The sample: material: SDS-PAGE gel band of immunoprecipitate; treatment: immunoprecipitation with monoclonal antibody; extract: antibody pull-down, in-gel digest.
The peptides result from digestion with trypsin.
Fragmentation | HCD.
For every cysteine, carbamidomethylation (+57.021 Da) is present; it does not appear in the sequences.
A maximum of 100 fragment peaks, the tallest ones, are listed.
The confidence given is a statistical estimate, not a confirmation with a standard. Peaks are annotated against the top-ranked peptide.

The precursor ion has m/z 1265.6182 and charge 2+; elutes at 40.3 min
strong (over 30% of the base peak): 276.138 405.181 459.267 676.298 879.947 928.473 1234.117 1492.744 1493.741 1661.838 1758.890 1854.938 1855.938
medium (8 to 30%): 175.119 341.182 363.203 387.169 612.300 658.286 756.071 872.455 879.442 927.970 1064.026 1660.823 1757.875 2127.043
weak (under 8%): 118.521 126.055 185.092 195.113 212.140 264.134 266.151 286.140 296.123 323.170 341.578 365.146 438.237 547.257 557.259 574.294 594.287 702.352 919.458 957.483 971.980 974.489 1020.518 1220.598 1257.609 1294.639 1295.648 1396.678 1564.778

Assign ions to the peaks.
- y1+, 175.119
- int. PS, 185.092
- int. PP, 195.113
- b2-CH4SO+, 212.140
- int. PPA, 266.151
- b2+, 276.138
- int. PTS, 286.140
- b3-CH4SO+, 341.182
- int. PPPA, 363.203
- b3-H2O+, 387.169
- b3+, 405.181
- b4-CH4SO+, 438.237
- y4+, 459.267
- y5+, 574.294
- b6-CH4SO+, 612.300
- b6-H2O+, 658.286
- b6+, 676.298
- y6+, 702.352
- y8+, 872.455
- y17++, 879.442
- y18-NH3++, 919.458
- y18++, 927.970
- b10-CH4SO+, 974.489
- y12+, 1294.639
- y12+ 13C, 1295.648
- y14+, 1492.744
- y14+ 13C, 1493.741
- y16+, 1660.823
- y16+ 13C, 1661.838
- y17+, 1757.875
- y18+, 1854.938

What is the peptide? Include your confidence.
M(ox)KEPSSPPPAPTSSTFGLQDGNLR (99%)

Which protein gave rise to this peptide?
MICOS complex subunit MIC25 (CHCHD6, Q9BRQ6, Homo sapiens), residues 38 to 61.